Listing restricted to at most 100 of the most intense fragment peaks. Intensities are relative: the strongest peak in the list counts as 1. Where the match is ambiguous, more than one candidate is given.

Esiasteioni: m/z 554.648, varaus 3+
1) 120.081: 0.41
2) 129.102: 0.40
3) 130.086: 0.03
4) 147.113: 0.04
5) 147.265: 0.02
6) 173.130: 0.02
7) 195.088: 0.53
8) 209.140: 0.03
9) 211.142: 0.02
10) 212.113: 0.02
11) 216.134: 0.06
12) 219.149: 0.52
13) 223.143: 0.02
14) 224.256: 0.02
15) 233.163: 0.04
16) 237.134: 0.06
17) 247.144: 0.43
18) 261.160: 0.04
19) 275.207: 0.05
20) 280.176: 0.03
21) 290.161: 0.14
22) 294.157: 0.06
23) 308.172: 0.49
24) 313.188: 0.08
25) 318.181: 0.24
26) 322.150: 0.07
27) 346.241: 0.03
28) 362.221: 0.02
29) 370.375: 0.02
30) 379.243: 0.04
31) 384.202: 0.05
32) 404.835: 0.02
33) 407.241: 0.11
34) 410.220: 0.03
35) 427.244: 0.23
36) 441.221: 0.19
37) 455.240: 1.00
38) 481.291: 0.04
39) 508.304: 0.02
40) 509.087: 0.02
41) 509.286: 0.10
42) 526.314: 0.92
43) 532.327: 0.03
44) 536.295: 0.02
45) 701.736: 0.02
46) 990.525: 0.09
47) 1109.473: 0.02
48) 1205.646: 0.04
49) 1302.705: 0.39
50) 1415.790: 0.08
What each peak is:
147.113: y1 +K
275.207: y2 +K
346.241: y3 +A
532.327: y4 +W
990.525: y8
1205.646: y10 +SK
1302.705: y11 +P
1415.790: y12 +L
247.144: b2 +VF
129.102: y1-18
130.086: y1-17
219.149: a2
313.188: PSK internal
120.081: immonium F
Assignment: VFLPSKSEIEWAKK - 0.99
Intensity explained: 36%
Cleavages seen: 8 of 13
Precursor neutral mass: 1660.922 Da
Residues whose order the peaks leave open: V1-F2, S5-K6, S7-E10

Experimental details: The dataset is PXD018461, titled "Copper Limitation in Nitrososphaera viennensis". Species of origin: Nitrososphaera viennensis EN76. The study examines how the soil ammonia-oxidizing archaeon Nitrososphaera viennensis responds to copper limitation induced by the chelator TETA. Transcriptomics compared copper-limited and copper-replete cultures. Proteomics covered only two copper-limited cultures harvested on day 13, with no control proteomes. Sample details: strain: EN76; material: cells; treatment: copper limitation (TETA chelator); time: 13 days; extract: TRIzol protein extract. The digest was prepared with trypsin. For these measurements the instrument was Q Exactive Plus. Fragments with a clear isotope pattern were recalculated as singly charged ions.